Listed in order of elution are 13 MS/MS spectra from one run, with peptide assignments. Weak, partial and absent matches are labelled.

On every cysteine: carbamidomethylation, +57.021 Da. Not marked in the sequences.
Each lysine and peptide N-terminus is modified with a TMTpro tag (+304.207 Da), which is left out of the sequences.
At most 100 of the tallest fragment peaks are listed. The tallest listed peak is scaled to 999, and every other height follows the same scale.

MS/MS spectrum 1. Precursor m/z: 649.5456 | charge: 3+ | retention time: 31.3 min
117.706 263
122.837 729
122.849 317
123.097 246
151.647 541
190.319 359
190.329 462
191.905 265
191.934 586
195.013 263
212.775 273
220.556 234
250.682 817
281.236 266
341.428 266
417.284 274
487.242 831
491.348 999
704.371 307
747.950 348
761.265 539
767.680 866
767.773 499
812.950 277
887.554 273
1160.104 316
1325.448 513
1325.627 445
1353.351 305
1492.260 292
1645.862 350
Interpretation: no reliable match

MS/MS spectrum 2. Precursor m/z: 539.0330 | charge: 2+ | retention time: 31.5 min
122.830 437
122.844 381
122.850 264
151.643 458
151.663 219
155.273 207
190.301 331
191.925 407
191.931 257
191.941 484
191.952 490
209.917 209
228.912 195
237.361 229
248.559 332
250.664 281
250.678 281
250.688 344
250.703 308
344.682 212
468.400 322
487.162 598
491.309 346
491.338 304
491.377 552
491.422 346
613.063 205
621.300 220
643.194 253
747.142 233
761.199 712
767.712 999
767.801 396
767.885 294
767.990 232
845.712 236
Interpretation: no reliable match

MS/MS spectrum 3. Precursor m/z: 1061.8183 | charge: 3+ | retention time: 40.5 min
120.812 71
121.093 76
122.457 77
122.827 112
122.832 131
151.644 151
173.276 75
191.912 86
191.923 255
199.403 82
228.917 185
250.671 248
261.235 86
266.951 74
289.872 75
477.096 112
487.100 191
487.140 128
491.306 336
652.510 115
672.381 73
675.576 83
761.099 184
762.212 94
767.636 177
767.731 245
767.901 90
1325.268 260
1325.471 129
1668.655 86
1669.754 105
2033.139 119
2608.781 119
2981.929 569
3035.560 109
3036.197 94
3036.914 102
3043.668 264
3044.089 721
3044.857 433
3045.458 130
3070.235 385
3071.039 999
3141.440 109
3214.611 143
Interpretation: not identified

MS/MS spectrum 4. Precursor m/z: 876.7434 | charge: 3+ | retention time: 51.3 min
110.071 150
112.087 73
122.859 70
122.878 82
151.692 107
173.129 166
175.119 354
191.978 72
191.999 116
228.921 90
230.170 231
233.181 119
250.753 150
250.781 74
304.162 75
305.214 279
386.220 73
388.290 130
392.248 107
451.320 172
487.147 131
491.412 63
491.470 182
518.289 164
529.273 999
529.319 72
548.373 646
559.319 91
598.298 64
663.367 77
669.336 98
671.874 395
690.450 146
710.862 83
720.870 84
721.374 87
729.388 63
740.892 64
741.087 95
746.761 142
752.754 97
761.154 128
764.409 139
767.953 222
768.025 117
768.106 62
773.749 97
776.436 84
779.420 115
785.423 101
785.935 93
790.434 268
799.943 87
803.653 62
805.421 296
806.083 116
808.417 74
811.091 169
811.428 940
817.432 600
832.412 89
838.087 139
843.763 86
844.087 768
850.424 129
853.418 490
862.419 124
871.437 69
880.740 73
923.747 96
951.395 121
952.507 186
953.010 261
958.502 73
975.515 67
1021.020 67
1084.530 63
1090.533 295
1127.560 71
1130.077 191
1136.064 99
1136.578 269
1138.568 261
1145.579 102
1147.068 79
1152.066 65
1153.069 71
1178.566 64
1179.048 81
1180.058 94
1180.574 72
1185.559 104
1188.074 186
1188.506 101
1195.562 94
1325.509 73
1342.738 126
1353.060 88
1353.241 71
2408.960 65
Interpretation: SGS[+79.9663]SQELDGKPSAS[+79.9663]PQER [75%] or SGSS[+79.9663]QELDGKPSAS[+79.9663]PQER [20%]
Too few site-determining ions to place the modification firmly.
Explained peaks (best match): 112.087 -> immonium R-17, 175.119 -> y1, 304.162 -> y2, 305.214 -> cleaved tag, 392.248 -> b1, 518.289 -> b3-98, 529.273 -> y4, 598.298 -> y5-98, 669.336 -> y6-98, 671.874 -> y10-98(2+), 720.870 -> y10(2+), 721.374 -> y10(2+) 13C, 729.388 -> y11-98(2+), 785.935 -> y12-98(2+), 790.434 -> b10-98(2+), 844.087 -> p-98(3+), 853.418 -> y8-98, 862.419 -> b6-98, 951.395 -> y8, 975.515 -> b7-98, 1090.533 -> b8-98, 1178.566 -> b17-98(2+), 1188.506 -> b8, 1342.738 -> y10-98

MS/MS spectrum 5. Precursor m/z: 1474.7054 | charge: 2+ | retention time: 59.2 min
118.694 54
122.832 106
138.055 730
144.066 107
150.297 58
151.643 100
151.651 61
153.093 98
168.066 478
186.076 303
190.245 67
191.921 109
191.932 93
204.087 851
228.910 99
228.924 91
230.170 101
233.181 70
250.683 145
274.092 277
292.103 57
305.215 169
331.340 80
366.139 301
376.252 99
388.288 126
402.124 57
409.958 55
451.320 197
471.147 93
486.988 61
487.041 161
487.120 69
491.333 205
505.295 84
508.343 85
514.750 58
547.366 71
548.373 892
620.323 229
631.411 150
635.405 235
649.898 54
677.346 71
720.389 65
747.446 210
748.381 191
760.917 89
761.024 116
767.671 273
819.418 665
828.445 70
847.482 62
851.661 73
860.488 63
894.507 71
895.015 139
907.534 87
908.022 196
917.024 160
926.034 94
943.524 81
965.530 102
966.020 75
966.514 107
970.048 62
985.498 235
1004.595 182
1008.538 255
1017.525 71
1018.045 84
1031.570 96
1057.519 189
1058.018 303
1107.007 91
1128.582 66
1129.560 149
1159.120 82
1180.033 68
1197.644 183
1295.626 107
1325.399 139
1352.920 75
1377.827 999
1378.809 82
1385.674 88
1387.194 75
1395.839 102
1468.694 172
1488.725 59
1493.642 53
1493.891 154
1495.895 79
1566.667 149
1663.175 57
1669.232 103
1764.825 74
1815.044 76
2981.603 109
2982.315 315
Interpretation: APACRS[+79.9663]PLPPGGNWGPFS[+79.9663]SPK [65%]
Explained peaks: 305.215 -> cleaved tag, 376.252 -> b1, 451.320 -> y1, 548.373 -> y2, 635.405 -> y3, 1488.725 -> b11

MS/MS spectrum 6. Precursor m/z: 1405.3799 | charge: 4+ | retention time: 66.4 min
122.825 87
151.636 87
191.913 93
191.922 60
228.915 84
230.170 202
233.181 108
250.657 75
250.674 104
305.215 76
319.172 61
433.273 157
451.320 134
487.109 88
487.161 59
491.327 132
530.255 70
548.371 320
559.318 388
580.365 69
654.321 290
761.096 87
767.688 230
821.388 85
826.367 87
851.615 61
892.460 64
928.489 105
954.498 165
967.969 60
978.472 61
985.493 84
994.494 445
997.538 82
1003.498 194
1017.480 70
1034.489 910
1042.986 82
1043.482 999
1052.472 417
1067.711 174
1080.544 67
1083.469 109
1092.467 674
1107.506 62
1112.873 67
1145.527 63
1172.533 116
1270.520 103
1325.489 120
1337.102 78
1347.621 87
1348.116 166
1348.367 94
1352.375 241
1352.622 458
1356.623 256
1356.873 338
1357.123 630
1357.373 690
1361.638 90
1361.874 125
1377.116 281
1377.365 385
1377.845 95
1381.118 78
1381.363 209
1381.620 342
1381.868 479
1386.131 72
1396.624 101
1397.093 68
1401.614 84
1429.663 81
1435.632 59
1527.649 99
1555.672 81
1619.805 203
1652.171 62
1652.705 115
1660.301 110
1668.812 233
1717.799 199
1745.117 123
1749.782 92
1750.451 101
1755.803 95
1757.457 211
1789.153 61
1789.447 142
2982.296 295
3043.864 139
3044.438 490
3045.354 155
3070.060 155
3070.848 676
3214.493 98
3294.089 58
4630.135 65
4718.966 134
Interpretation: no reliable match

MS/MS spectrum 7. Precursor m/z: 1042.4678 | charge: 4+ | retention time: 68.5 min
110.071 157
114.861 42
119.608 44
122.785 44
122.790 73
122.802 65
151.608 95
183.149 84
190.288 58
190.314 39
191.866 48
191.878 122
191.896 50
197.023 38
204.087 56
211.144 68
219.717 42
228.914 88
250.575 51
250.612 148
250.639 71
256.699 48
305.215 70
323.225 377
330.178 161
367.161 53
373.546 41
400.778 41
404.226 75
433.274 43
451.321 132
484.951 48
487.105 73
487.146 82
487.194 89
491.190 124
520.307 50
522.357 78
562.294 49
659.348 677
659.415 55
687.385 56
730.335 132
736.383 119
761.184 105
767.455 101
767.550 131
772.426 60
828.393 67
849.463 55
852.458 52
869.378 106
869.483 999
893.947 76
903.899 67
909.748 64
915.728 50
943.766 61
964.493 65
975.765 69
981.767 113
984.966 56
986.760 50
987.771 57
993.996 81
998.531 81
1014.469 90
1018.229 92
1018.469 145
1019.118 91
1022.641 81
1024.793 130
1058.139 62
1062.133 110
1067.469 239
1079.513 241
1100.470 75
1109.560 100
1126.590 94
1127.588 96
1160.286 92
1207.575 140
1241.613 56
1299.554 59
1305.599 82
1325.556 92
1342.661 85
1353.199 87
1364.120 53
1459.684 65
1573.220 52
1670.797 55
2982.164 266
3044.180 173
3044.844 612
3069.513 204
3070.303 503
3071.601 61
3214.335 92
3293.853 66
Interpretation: SQSELDDQHDYDSVASDEDTDQEPLPSAGATRNNR [60%]
Explained peaks: 110.071 -> immonium H, 305.215 -> cleaved tag, 520.307 -> b2, 730.335 -> b10(2+), 736.383 -> b4, 849.463 -> b5, 869.378 -> b12(2+), 903.899 -> b13-18(2+), 964.493 -> b6, 1079.513 -> b7, 1207.575 -> b8, 3070.303 -> y28-18

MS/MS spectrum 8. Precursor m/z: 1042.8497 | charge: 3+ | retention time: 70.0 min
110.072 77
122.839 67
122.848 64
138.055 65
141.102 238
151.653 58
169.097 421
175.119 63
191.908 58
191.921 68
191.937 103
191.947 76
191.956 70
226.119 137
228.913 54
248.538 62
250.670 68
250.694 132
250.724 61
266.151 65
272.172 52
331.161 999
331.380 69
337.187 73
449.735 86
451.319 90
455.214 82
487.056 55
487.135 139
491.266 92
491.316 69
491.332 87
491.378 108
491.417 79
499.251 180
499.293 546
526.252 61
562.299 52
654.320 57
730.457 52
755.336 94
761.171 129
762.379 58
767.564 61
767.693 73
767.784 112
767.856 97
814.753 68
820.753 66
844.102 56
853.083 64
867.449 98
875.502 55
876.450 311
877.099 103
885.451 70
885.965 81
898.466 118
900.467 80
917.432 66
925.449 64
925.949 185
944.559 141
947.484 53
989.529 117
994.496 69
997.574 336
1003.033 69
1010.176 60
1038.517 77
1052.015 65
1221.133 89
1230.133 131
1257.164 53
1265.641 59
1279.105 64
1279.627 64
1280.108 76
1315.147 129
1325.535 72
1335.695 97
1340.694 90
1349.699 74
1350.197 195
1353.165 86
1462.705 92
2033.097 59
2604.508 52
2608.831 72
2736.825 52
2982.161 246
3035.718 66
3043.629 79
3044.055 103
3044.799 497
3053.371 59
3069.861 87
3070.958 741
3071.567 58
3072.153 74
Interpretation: RPTAPST[+79.9663]PDSSRPDPGVPLEDAPAPAGS [60%] or RPTAPS[+79.9663]TPDSSRPDPGVPLEDAPAPAGS [25%]
Too few site-determining ions to place the modification firmly.
Explained peaks (best match): 226.119 -> int. PAG, 266.151 -> int. PAP, 331.161 -> y4, 337.187 -> int. APAP, 455.214 -> int. PLED, 499.251 -> y6, 499.293 -> b7-98(2+), 526.252 -> int. PLEDA, 654.320 -> b9(2+), 730.457 -> b4, 876.450 -> b14-98(2+), 925.449 -> b14(2+), 997.574 -> b7-98, 1003.033 -> b17-98(2+), 1010.176 -> p-98(3+), 1052.015 -> b17(2+), 1230.133 -> b21-98(2+), 1265.641 -> b22-98(2+), 1279.105 -> b21(2+), 1349.699 -> b24-98(2+), 1350.197 -> b24-98(2+) 13C

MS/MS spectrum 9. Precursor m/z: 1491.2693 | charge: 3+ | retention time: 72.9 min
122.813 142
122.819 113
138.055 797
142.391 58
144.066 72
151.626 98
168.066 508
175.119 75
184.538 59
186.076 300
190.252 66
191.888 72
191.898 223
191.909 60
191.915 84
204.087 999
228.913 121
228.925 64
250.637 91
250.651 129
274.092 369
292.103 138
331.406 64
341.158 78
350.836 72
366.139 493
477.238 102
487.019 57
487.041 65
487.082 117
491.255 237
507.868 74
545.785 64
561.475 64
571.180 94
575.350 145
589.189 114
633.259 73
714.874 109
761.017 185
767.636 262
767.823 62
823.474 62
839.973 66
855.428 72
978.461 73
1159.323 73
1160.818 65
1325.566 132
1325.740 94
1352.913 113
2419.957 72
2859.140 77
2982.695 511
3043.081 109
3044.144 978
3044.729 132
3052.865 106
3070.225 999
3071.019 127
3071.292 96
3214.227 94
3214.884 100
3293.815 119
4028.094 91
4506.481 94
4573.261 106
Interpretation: none found

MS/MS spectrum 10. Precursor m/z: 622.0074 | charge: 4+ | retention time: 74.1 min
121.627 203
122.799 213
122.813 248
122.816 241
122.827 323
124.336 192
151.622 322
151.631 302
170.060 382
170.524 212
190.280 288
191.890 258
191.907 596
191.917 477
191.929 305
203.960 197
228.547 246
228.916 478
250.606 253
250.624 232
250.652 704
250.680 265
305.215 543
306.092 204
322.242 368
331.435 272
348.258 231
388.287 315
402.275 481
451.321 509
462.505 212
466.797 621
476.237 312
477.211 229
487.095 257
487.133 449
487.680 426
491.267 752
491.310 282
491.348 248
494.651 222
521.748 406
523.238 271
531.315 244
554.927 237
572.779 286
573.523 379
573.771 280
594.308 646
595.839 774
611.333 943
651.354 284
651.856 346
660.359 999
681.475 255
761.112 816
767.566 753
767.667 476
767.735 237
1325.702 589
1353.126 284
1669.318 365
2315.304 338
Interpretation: unassigned

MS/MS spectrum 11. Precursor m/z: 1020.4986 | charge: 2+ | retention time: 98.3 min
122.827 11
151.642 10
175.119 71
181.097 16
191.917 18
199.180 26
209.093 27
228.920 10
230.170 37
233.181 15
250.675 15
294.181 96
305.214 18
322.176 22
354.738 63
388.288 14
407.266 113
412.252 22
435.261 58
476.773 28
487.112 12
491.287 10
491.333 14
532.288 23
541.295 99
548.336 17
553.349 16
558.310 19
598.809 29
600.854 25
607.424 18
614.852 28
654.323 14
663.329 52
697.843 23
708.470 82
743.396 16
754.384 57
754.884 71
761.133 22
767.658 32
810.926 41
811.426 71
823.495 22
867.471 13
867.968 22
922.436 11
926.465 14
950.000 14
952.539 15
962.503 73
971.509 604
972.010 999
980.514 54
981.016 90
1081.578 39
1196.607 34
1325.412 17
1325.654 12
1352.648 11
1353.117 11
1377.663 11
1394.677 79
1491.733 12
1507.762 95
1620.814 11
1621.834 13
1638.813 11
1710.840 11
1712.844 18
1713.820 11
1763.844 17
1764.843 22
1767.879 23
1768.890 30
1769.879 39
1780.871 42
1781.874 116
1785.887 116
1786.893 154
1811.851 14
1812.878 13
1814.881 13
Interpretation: unknown

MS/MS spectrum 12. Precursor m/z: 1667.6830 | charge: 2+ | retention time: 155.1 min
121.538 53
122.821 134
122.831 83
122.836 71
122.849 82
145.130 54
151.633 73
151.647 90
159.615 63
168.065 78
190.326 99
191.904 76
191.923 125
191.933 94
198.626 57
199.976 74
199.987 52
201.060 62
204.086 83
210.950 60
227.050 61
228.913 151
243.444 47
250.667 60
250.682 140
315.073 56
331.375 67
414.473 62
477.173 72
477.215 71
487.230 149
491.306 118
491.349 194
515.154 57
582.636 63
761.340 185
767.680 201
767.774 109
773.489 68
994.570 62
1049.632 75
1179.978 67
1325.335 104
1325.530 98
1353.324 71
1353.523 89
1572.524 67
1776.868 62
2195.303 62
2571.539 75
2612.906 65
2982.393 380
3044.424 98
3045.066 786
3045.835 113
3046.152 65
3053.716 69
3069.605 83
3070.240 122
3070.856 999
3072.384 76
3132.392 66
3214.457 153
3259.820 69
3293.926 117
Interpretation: none found

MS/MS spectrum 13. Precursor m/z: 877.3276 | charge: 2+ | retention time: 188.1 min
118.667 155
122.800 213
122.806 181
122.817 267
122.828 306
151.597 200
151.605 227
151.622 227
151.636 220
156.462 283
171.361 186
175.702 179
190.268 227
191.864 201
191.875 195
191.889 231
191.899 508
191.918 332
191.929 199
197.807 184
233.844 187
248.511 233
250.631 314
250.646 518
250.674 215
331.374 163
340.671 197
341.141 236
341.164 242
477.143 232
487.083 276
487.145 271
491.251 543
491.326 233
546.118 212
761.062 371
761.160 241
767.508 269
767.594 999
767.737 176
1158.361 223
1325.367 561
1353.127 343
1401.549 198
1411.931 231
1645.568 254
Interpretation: no peptide assigned

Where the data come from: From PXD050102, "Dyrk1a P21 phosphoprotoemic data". Organism: Mus musculus. The sample: material: whole brain; time: postnatal day 21; extract: phosphopeptide immunoaffinity enrichment. For digestion, trypsin was used. Spectra from Orbitrap Fusion, fragmentation method HCD.